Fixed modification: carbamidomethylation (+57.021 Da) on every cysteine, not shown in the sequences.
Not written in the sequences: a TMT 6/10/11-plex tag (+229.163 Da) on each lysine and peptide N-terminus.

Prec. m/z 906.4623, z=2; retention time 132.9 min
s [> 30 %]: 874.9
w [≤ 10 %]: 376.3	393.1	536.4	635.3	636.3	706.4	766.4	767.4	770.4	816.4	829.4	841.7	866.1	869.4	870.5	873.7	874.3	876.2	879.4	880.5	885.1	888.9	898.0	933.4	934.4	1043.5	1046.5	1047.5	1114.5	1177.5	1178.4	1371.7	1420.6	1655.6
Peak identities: 879.4: b5; 635.3: b3; 766.4: b4; 376.3: y1; 770.4: y4
Putative IDs:
1) YLEMIYSM(+15.99)CK (90%)
Modified residues: oxidation on M8
Explained intensity: 6%
Protein: Importin-7 (IPO7, O95373)
Organism: Homo sapiens

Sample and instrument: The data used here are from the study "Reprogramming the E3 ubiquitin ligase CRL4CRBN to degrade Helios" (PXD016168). Species sampled: Homo sapiens. Recorded for this sample: run type: fraction series; strain: Jurkat; material: cells; health: T-cell acute lymphoblastic leukemia cell line; time: 4 hours; tmt channels: vehicle (DMSO) x3, ALV1 1 µM, ALV2 1 µM; fraction: 3. Proteins were cut into peptides with trypsin. Peptides were fragmented with CID and the spectra were recorded on Orbitrap Fusion Lumos. Low-resolution MS/MS; allow 0.5 m/z on fragment masses.